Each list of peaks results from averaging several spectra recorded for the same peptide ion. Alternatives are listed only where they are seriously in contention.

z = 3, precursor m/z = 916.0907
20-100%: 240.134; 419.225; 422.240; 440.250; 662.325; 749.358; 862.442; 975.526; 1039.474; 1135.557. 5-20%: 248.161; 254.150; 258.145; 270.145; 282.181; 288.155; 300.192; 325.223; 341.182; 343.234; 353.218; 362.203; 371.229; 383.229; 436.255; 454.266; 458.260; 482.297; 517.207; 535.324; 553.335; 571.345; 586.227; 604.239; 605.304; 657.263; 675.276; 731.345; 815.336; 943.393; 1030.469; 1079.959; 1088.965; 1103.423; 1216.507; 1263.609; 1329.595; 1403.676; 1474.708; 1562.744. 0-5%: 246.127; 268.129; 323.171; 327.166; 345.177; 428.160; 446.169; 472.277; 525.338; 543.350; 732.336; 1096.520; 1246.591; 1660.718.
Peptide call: VASISLPTSC(cam)ASAGT(ph)QC(cam)LISGWGNTK
Assignment confidence: 0.50
Other possibilities: VASISLPTSC(cam)AS(ph)AGTQC(cam)LISGWGNTK 0.25; VASISLPTS(ph)C(cam)ASAGTQC(cam)LISGWGNTK 0.15; VASISLPT(ph)SC(cam)ASAGTQC(cam)LISGWGNTK 0.10
Peak annotations, assuming the first:
- 248.161: y2
- 362.203: y3
- 419.225: y4
- 605.304: y5
- 662.325: y6
- 749.358: y7
- 862.442: y8
- 975.526: y9
- 1135.557: y10
- 1263.609: y11
- 258.145: b3
- 371.229: b4
- 458.260: b5
- 571.345: b6
- 345.177: y3-NH3
- 731.345: y7-H2O
- 732.336: y7-NH3
- 1246.591: y11-NH3
- 1403.676: y13-H3PO4
- 1474.708: y14-H3PO4
- 1039.474: y20-H3PO4 2+
- 1079.959: y20-NH3 2+
- 240.134: b3-H2O
- 353.218: b4-H2O
- 440.250: b5-H2O
- 553.335: b6-H2O
- 343.234: a4
- 543.350: a6
- 270.145: SIS-H2O internal
- 288.155: SIS internal
- 446.169: PTSC(cam) internal
- 517.207: PTSC(cam)A internal
- 604.239: PTSC(cam)AS internal

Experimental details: Sample organism: Escherichia coli. Method used for fragmentation: HCD.